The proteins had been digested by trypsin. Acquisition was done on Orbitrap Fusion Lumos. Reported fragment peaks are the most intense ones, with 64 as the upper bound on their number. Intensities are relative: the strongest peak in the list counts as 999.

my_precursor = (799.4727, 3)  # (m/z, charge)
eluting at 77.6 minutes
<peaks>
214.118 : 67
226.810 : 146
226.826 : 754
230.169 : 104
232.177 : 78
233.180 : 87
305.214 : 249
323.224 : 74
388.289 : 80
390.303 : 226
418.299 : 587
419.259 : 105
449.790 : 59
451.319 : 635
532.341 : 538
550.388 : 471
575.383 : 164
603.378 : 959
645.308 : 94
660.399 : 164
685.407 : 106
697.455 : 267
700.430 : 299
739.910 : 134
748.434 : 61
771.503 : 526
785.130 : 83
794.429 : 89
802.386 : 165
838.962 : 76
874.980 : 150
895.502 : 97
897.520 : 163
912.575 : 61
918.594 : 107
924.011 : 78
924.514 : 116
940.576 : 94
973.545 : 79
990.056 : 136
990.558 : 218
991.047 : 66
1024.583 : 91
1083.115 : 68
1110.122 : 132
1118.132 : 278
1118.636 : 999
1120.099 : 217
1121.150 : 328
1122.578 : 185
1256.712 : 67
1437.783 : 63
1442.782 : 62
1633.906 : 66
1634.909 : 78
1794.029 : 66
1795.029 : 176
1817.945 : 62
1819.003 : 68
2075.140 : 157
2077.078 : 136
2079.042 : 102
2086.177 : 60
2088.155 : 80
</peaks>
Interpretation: no peptide assigned